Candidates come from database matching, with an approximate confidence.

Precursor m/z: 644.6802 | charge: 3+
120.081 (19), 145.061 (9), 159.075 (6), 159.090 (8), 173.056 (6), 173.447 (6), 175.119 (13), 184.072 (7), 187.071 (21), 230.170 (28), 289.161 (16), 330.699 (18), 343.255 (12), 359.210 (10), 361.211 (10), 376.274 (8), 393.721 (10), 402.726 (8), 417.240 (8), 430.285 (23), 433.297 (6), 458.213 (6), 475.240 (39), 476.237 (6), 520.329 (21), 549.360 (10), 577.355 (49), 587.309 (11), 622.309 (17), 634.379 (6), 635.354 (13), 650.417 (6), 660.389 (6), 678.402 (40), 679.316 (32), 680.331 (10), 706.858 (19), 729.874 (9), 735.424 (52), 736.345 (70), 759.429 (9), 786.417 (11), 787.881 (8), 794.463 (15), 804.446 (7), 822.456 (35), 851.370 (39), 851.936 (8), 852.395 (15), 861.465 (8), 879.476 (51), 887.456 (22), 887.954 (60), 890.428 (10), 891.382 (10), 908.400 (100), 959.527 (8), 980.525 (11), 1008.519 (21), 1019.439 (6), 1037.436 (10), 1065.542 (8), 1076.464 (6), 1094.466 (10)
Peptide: [TMT6plex]-MIGVEAAGFGLDSGK[TMT6plex] and a sodium ion in place of a proton (+21.982 Da), position not fixed by the fragments
Probability: 0.25
Other contenders: something else (prob. 0.75)
Neutral mass: 1931.019 Da
Fragment annotation:
| m/z | ion |
|---|---|
| 120.081 | imm F |
| 230.170 | cleaved tag |
| 361.211 | b1 |
| 376.274 | y1 |
| 433.297 | y2 |
| 520.329 | y3 |
| 587.309 | y10++ |
| 729.874 | y13++ |
| 759.429 | b5 |
| 786.417 | y14++ |

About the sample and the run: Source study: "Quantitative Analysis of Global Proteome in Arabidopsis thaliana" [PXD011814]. Sample species: Arabidopsis thaliana. Experimental condition: material: seedling. Enzyme used for proteolysis: trypsin. Mass spectrometer: Q Exactive. Fragmentation method: HCD.